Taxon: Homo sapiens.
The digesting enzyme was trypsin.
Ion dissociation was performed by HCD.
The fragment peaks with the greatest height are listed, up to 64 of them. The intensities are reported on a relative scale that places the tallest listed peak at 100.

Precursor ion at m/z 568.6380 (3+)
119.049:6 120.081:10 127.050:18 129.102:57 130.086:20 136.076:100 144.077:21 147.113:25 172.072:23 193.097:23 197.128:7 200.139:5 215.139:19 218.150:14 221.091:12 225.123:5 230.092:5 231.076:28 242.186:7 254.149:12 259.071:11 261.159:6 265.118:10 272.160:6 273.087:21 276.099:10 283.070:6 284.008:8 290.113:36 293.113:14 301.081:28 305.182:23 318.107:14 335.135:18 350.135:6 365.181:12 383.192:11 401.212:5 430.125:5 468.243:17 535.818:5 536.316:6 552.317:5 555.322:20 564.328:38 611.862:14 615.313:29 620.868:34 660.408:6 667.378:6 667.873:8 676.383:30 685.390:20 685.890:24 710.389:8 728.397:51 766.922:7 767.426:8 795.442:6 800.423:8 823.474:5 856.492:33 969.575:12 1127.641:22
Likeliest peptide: NGYEIGTIKLFYSAK
Conf.: confident
Modified residues: none | Theoretical neutral mass: 1702.8930 Da | Cleavages seen: 13 of 14 | Source protein: Oxidoreductase NAD-binding domain-containing protein 1 (OXNAD1, Q96HP4) | Measured neutral mass: 1702.892 Da | Residues the ladder does not order: N1-G2
Peak identities:
- 120.081: Imm-F
- 129.102: y1-18
- 130.086: y1-17
- 136.076: Imm-Y
- 144.077: a2
- 147.113: y1
- 172.072: b2
- 193.097: int(GY-28)
- 197.128: int(TI-18)
- 200.139: y2-18
- 215.139: int(TI)
- 218.150: y2
- 221.091: int(GY)
- 242.186: int(IK)
- 254.149: int(IGT-18)
- 261.159: int(LF)
- 265.118: int(YE-28)
- 272.160: int(IGT)
- 293.113: int(YE)
- 305.182: y3
- 318.107: b3-17
- 335.135: b3
- 350.135: int(GYE)
- 468.243: y4
- 535.818: y9^2
- 536.316: y9^2 iso1
- 552.317: int(KLFY)
- 555.322: y10-18^2
- 564.328: y10^2
- 611.862: y11-18^2
- 615.313: y5
- 620.868: y11^2
- 676.383: y12-18^2
- 685.390: y12^2
- 685.890: y12^2 iso1
- 710.389: y6-18
- 728.397: y6
- 766.922: y13^2
- 767.426: y13^2 iso1
- 856.492: y7
- 969.575: y8
- 1127.641: y10